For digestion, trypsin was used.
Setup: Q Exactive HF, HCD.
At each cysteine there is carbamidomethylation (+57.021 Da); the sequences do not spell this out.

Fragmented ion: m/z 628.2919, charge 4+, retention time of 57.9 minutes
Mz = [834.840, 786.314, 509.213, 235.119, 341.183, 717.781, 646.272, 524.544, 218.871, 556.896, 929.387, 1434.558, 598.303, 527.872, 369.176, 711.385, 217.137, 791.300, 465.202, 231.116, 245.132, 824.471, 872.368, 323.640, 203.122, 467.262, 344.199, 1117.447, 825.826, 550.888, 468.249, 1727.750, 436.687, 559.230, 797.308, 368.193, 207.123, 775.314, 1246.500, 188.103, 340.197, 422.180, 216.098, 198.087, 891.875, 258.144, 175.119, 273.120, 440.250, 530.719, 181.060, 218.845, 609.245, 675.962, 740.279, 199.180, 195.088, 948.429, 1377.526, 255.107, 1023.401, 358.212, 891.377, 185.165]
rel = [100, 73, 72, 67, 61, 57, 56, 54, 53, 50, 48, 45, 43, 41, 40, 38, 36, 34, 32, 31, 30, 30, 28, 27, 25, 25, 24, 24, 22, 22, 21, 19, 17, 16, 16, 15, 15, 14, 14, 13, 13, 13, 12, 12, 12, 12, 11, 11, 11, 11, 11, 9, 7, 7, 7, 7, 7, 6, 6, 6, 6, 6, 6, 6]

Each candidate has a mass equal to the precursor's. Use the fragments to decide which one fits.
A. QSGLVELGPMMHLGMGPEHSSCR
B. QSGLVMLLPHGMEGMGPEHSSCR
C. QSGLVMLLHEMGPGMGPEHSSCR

Best fit: B
Ion types: b and y; matched: 17 for A, 26 for B and 20 for C.

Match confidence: 99%
Annotated peaks: y15^2 at 834.840; y14^2 at 786.314; y4 at 509.213; int(PH) at 235.119; y13^2 at 717.781; y5 at 646.272; y14^3 at 524.544; y15^3 at 556.896; y8 at 929.387; y13 at 1434.558; b6-18 at 598.303; b4-17 at 369.176; b7-18 at 711.385; int(ML-28) at 217.137; y8^2 at 465.202; int(VM) at 231.116; int(ML) at 245.132; b8-18 at 824.471; y7 at 872.368; y5^2 at 323.640; int(VM-28) at 203.122; b5-18 at 467.262; int(LVM) at 344.199; y10 at 1117.447; y15-18^2 at 825.826; b5-17 at 468.249; y7^2 at 436.687; y10^2 at 559.230; b4-18 at 368.193; int(PH-28) at 207.123; y6 at 775.314; y11 at 1246.500; a2 at 188.103; y3 at 422.180; b2 at 216.098; b2-18 at 198.087; y16^2 iso1 at 891.875; int(SGL) at 258.144; y1 at 175.119; b3 at 273.120; y9^2 at 530.719; int(PHGMEG) at 609.245; y18^3 at 675.962; int(HG) at 195.088; y12 at 1377.526; y4^2 at 255.107; y16^2 at 891.377